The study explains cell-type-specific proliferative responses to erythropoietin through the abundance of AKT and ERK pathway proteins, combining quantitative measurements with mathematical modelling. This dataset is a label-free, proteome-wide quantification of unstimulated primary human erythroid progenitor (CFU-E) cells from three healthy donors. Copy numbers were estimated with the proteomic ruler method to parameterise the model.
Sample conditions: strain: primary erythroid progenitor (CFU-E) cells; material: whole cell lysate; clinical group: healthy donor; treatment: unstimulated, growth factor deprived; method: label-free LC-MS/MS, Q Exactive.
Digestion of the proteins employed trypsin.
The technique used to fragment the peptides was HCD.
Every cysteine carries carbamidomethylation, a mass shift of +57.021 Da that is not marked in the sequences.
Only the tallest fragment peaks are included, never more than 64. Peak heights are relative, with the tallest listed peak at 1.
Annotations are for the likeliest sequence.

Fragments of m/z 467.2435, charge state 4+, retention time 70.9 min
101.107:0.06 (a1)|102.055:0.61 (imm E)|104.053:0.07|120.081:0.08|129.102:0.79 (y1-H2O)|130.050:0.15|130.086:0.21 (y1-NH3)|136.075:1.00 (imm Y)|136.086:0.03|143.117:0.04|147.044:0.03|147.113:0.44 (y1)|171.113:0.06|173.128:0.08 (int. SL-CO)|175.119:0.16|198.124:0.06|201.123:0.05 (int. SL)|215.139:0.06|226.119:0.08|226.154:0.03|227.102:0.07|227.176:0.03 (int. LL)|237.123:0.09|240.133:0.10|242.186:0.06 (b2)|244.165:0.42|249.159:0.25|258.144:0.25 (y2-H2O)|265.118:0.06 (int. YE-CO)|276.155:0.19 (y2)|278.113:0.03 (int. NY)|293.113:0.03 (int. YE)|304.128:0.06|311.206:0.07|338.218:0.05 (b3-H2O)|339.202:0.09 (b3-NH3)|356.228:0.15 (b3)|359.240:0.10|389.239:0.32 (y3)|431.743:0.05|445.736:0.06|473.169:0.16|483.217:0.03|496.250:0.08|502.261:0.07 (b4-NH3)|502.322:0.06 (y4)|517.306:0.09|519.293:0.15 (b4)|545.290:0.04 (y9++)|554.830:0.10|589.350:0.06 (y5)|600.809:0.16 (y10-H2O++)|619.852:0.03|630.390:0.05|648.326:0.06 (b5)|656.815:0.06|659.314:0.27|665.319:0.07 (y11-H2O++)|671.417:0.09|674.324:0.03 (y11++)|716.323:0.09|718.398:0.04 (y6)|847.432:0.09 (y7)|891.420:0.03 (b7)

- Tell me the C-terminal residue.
  Lysine, K.

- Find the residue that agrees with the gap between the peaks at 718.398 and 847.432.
  The residue matching the gap of 129.034 is glutamate (E), residue mass 129.043.

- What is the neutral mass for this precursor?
  1864.945 Da; that is (m/z − 1.00728) times 4.

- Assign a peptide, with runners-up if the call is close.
  KLNYEENKEESLLEK (0.99)